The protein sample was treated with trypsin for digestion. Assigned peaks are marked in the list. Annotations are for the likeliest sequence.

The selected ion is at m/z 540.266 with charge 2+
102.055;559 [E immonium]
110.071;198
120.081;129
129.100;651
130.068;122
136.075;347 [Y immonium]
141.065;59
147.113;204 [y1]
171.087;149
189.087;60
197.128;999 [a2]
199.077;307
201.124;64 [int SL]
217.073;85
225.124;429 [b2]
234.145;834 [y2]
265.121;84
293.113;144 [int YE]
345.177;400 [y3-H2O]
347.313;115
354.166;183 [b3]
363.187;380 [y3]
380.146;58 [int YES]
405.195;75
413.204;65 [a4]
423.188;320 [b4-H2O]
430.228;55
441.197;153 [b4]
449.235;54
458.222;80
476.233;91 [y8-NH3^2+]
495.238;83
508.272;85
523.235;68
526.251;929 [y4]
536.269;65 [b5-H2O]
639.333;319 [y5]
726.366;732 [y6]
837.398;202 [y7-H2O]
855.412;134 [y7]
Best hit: [Gln->pyro-Glu]-QLESLYESK
Match probability: 99%
Mods: cyclisation to pyroglutamate on the N-terminus; Calculated monoisotopic mass: 1078.5183 Da; Share of listed intensity explained: 76%; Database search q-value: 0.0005; Residues the ladder does not order: Q1-L2